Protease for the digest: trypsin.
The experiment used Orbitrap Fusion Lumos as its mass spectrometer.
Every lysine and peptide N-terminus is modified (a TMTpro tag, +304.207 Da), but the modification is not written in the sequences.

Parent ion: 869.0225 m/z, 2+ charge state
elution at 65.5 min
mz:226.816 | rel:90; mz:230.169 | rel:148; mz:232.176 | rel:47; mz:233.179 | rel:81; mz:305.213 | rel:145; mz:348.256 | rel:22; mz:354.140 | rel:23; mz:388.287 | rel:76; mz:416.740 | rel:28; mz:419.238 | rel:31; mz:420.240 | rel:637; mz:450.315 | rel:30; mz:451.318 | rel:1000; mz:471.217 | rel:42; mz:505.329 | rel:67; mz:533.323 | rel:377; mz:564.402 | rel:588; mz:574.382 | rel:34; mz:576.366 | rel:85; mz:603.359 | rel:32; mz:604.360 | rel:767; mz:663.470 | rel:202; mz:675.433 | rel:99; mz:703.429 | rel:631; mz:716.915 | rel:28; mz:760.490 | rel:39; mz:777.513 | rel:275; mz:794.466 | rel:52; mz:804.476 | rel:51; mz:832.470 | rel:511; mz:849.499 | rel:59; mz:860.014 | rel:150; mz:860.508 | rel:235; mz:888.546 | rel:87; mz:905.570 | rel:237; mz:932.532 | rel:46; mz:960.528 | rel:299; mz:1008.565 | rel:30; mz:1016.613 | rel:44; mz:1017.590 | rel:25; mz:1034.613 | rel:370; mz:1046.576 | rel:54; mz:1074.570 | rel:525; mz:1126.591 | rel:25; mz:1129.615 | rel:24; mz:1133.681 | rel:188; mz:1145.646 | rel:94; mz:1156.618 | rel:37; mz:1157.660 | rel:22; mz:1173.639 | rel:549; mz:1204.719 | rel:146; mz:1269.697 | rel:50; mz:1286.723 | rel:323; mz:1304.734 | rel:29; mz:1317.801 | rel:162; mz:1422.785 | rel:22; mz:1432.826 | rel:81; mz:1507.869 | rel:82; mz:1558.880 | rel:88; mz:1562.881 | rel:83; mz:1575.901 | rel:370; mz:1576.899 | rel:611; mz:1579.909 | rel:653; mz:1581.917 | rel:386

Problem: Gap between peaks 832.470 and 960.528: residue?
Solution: It works out to 128.058, which fits glutamine (Q) (residue mass 128.059).

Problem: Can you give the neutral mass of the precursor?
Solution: 1736.030 Da, the result of (m/z minus 1.00728) times 2.

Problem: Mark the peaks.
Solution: 451.318: y1; 564.402: y2; 663.470: y3; 777.513: y4; 905.570: y5; 1034.613: y6; 1133.681: y7; 1204.719: y8; 1317.801: y9; 420.240: b1; 533.323: b2; 604.360: b3; 703.429: b4; 832.470: b5; 960.528: b6; 1074.570: b7; 1173.639: b8; 1286.723: b9; 760.490: y4-NH3; 888.546: y5-NH3; 1017.590: y6-NH3; 1156.618: b8-NH3; 1269.697: b9-NH3; 505.329: a2; 576.366: a3; 675.433: a4; 804.476: a5; 932.532: a6; 1046.576: a7; 1145.646: a8; 860.014: p-H2O++; 860.508: p-NH3++; 471.217: int(VEQN); 305.213: intact tag

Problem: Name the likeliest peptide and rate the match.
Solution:
  DLAVEQNVIK, 0.99

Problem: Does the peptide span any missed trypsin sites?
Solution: None present.